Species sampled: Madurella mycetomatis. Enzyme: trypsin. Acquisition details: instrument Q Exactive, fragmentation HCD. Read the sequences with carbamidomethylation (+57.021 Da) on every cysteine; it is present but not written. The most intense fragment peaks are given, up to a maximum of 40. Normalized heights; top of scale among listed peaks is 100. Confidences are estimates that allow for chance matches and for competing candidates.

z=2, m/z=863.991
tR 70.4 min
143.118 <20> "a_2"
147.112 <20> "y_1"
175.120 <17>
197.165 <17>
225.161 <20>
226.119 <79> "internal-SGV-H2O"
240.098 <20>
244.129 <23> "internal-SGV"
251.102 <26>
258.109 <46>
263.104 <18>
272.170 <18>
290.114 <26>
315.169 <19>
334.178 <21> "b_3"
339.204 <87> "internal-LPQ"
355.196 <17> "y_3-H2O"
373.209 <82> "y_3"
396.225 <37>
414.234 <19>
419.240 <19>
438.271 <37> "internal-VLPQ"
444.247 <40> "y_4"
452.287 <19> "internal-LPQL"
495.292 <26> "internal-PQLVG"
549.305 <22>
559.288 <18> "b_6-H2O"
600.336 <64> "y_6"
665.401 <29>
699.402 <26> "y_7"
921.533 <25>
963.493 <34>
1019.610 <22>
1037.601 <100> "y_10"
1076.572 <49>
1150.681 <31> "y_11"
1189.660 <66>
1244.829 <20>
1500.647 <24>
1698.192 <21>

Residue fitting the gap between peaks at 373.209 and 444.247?
Taking the difference yields 71.038, in agreement with alanine (A), residue mass 71.037.

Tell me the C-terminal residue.
The residue is lysine (K).

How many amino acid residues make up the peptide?
It has 17 residues.

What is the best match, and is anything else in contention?
GLYSGVLPQLVGVAPEK
Match confidence: 0.99

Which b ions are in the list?
b3.

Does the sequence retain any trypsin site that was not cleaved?
No missed sites.

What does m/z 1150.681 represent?
It is y_11 at m/z 1150.681: the last 11 residues (LPQLVGVAPEK), charge 1+.

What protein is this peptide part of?
Mitochondrial aspartate-glutamate transporter AGC1 (MMYC01_206877, A0A175VYB1), residues 403 to 419.